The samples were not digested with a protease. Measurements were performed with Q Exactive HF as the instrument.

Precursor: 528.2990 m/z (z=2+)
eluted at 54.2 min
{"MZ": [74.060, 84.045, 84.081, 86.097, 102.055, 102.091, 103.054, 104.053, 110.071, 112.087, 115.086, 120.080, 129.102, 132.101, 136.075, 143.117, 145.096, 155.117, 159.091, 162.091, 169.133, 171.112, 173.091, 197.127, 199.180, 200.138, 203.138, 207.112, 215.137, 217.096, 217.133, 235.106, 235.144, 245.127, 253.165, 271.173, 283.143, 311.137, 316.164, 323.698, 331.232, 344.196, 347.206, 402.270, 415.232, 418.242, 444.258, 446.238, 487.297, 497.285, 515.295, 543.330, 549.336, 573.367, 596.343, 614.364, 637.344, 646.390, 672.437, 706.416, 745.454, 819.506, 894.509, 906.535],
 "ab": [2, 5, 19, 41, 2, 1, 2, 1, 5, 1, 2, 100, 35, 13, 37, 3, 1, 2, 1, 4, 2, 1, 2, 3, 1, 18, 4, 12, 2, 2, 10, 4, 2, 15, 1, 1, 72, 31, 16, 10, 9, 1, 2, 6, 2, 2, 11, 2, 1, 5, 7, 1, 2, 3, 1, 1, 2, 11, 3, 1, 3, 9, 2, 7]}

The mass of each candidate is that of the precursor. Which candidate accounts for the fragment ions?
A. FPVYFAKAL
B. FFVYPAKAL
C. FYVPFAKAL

C fits best.

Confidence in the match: confident
Fragment annotation: 132.10 is y1; 203.14 is y2; 331.23 is y3; 402.27 is y4; 549.34 is y5; 646.39 is y6; 323.70 is y6++; 745.45 is y7; 311.14 is b2; 283.14 is a2; 169.13 is int VP-CO; 197.13 is int VP; 200.14 is int AK; 217.13 is int PF-CO; 245.13 is int PF; 271.17 is int AKA; 316.16 is int PFA; 344.20 is int VPF; 347.21 is int FAK; 415.23 is int VPFA; 418.24 is int FAKA; 444.26 is int PFAK; 515.30 is int PFAKA; 84.08 is immonium K-NH3; 86.10 is immonium L/I; 120.08 is immonium F; 136.08 is immonium Y